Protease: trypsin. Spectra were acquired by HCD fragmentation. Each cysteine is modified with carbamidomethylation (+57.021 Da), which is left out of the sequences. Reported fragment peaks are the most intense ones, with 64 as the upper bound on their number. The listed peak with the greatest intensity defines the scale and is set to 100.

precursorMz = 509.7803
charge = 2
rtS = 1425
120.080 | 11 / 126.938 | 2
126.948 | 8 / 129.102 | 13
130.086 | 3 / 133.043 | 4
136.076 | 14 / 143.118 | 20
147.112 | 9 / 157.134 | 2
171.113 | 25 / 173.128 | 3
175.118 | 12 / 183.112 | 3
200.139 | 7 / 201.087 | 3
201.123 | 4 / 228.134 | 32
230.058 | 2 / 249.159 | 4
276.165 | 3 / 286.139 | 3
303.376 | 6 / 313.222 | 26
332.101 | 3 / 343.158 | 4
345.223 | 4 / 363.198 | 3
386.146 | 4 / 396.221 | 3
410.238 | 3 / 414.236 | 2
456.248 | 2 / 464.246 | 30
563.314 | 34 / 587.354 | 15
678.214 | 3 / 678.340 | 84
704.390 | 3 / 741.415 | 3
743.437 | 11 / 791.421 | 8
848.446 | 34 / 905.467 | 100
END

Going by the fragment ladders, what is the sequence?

The precursor has m/z 509.7803 and charge 2+, which gives a neutral mass of 1017.546 Da.

The y-ion series, read from the C-terminus, with a start of 19.018 (water plus a proton):
y1 175.118: +156.100 = R
y3 363.198: +188.080 = a gap that fits G + M, or S + T (order open)
y4 464.246: +101.048 = T
y5 563.314: +99.068 = V
y6 678.340: +115.026 = D
y7 791.421: +113.081 = L/I
y8 848.446: +57.025 = G
y9 905.467: +57.021 = G
From the final y ion to the whole peptide (MH+): 113.09 = L/I

b-ion ladder, read starting at the N-terminus, from a single proton (1.007):
b2 171.113: +170.106 = a gap that fits A + V, or G + L/I (order open)
b3 228.134: +57.021 = G
b5 456.248: +228.114 = a gap that fits D + L/I, or E + V (order open)

The steps fix LGGLDVT<gap 188.080>R, where a mass stands for residues that they leave open. L stands for leucine or isoleucine, which have the same mass.

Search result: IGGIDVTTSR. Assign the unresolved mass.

Gap 188.080 -> TS (188.080)
The peptide's calculated mass is 1017.545 Da.

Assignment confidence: very high
Fragment matches:
143.118 → a2
171.113 → b2
173.128 → int VT-CO
175.118 → y1
183.112 → int VT-H2O
200.139 → a3
201.123 → int VT
228.134 → b3
286.139 → int GID
343.158 → int GGID
363.198 → y3
456.248 → b5
464.246 → y4
563.314 → y5
678.340 → y6
791.421 → y7
848.446 → y8
905.467 → y9
Looks chimeric with: CNGVLEGIR, 2+, precursor 509.26. Ions: b3 332.101, y3 345.223, y5 587.354, y7 743.437